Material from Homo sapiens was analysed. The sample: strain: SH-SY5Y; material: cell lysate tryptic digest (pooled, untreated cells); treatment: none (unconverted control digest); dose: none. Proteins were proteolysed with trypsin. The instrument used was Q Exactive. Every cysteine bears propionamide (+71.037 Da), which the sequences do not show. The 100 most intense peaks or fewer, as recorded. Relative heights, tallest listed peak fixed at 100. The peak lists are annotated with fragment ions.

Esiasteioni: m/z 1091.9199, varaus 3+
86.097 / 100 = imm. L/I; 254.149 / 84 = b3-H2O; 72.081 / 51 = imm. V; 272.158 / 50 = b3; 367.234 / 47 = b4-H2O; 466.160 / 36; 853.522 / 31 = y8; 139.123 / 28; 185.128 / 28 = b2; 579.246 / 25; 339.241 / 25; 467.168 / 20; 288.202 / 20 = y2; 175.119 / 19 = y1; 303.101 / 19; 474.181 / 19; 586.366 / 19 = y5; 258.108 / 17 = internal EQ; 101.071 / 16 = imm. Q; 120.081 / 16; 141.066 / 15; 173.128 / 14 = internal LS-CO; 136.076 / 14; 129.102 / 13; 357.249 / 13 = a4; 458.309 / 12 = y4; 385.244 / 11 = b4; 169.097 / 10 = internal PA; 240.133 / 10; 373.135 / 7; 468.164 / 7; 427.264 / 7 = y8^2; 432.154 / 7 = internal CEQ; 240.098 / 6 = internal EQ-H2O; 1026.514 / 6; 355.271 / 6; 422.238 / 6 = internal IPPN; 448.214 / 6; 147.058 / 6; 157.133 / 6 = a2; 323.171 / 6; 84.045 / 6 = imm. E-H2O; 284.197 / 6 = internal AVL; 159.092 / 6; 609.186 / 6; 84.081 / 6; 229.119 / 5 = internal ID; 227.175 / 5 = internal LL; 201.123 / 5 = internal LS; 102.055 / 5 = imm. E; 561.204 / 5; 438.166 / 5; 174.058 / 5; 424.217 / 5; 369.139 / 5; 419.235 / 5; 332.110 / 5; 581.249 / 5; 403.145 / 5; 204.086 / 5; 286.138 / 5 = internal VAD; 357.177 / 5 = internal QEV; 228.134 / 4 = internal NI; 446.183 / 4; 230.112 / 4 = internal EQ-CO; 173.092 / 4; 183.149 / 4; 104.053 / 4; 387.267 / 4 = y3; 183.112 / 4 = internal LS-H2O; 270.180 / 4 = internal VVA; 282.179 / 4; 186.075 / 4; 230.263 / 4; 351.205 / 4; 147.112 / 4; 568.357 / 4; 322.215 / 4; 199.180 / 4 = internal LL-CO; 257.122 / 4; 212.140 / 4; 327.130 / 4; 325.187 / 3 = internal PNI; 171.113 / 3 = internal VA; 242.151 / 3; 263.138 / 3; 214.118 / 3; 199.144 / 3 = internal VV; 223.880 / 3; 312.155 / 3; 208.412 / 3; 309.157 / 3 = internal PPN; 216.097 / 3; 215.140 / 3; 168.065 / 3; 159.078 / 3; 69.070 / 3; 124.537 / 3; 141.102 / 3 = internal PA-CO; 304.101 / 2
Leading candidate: ALSIPPNIDVLLCEQEVVADETPAVQAVLR
How sure: probable
Chemical formula: C144H241N37O47S | Bond coverage: 9 of 29 | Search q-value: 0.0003 | Taxon: Homo sapiens